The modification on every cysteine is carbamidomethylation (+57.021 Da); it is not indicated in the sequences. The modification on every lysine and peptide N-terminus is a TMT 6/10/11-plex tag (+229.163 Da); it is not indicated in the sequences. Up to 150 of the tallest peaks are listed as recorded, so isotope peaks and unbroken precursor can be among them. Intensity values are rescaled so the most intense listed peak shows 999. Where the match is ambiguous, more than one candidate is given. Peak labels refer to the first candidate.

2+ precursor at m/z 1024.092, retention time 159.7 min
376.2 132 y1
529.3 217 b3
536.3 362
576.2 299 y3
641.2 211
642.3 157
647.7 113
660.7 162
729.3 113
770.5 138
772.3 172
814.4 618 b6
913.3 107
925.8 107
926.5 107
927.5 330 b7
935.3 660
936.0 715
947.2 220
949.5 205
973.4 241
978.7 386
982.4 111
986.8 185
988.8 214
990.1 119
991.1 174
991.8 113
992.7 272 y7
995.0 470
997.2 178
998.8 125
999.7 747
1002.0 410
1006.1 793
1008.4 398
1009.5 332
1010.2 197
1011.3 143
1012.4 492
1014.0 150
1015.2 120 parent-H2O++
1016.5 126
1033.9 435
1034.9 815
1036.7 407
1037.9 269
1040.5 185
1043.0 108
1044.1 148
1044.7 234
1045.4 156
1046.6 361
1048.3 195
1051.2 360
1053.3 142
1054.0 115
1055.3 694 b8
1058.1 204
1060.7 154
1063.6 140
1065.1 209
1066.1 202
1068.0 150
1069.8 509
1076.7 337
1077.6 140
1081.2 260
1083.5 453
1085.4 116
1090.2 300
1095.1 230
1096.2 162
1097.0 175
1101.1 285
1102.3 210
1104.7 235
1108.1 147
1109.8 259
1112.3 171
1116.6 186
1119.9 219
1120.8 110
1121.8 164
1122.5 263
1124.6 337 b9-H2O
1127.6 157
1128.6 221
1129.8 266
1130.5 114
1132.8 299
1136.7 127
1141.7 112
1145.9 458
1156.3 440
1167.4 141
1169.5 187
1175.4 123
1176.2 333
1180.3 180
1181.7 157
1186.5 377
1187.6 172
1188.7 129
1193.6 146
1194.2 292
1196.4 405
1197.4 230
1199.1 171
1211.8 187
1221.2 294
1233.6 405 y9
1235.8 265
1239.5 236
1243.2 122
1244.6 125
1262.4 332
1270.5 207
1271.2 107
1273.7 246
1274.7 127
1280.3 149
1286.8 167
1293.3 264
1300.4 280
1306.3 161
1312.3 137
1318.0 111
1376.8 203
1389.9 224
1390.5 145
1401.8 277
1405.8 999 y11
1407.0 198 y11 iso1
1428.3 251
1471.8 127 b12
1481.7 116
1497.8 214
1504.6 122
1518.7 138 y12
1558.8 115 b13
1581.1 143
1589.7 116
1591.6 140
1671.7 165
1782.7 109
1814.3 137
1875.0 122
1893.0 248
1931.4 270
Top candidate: GIELGDIQSSIESIK [fairly confident, 90%]
Formula: C84[13C]8H157N19[15N]2O30 | Calculated mass: 2046.1614 Da | Bonds covered: 8 of 14 | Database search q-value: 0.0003 | Observed mass: 2046.169 Da | Residues the ladder does not order: G1-E3, G5-D6, S9-E12

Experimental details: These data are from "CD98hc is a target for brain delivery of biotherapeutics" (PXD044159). The origin of the sample is Homo sapiens. Proteolytic enzyme: trypsin. Fragmentation was carried out by CID, with Orbitrap Fusion as the instrument. Fragment masses are of low resolution, good to about 0.5 m/z.